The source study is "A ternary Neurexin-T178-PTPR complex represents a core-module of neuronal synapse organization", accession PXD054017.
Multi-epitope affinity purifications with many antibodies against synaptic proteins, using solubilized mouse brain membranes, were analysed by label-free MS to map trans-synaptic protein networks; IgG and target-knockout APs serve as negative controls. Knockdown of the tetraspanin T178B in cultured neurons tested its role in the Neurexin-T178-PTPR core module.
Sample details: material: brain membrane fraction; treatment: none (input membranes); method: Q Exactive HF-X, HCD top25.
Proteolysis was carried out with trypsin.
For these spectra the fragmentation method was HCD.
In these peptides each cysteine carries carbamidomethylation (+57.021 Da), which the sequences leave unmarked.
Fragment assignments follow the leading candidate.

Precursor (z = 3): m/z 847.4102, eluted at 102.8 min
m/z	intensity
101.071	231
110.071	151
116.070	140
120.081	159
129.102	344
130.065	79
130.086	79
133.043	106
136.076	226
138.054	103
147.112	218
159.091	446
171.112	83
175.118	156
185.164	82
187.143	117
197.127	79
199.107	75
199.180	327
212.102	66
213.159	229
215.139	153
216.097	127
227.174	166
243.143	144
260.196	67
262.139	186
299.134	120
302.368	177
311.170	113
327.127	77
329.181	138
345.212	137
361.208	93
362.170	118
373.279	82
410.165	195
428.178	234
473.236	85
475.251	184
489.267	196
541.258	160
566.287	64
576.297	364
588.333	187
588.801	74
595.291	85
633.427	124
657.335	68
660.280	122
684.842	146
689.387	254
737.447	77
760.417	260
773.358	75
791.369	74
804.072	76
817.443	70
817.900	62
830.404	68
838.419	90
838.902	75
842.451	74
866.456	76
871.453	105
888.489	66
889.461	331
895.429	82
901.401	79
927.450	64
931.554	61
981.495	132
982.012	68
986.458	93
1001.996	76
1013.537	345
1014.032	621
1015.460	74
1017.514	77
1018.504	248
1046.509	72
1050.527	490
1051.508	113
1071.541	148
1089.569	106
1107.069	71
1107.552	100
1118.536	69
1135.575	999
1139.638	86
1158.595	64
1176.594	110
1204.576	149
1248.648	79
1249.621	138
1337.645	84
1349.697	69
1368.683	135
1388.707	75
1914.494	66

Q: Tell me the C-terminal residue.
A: It is lysine (K).

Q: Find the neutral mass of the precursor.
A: Result 2539.209 Da; calc: (m/z − 1.00728) × 3.

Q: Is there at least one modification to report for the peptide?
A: No, nothing to report.

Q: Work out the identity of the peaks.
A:
mz,ion
147.112,y1
262.139,y2
361.208,y3
489.267,y4
576.297,y5
760.417,y7
889.461,y8
1018.504,y9
1204.576,y10
227.174,b2
689.387,b6
817.443,b7
888.489,b8
1089.569,b10
1176.594,b11
588.801,b11 2+
129.102,y1-H2O
130.086,y1-NH3
871.453,b8-NH3
1071.541,b10-H2O
1158.595,b11-H2O
199.180,a2
311.170,internal ISQ-H2O
329.181,internal ISQ
101.071,imm Q
110.071,imm H
133.043,imm C(cam)
159.091,imm W

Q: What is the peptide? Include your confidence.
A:
* LIEPHVQASNSCWEEAISQVDK, high, 99%

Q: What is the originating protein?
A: Vezatin (Vezt, Q3ZK22, Mus musculus), residues 477 to 498.

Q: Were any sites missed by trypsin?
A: No missed sites.